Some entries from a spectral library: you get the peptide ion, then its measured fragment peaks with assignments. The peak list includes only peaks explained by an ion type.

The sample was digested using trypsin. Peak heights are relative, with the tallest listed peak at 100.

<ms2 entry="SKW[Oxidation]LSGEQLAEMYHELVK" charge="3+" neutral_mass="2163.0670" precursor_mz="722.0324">
<masses>104.05 110.07 129.10 216.13 418.21 488.31 625.38 788.43 804.40 903.42 919.46 932.45 1048.51 1119.55 1232.64 1633.80 1930.94</masses>
<heights>7 9 100 27 8 7 13 20 15 8 30 14 39 44 17 13 22</heights>
<assignment>"immonium M" "immonium H" "y1-H2O" "b2" "b3" "y4" "y5" "y6" "b7" "b15++" "y7" "b8" "y8" "y9" "y10" "y14" "y16-H2O"</assignment>
</ms2>
Confidence: fairly high, 90%

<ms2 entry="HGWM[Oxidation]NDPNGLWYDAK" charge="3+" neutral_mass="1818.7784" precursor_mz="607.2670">
<masses>110.07 129.10 136.08 147.11 159.09 195.09 269.12 333.18 381.17 465.18 496.24 578.25 642.24 682.32 693.27 739.25 757.27 795.40 852.43 949.44 966.47 1025.39 1046.49 1063.52</masses>
<heights>25 100 9 23 51 20 13 24 26 16 44 9 24 89 32 15 80 13 39 12 26 18 21 29</heights>
<assignment>"immonium H" "y1-H2O" "immonium Y" "y1" "immonium W" "b2" "PNG internal" "y3" "b3" "WYD internal" "y4" "b5-CH4SO" "b5" "y5" "b6-CH4SO" "b6-H2O" "b6" "y6" "y7" "y8-NH3" "y8" "b9" "y9-NH3" "y9"</assignment>
</ms2>
Confidence: high, 98%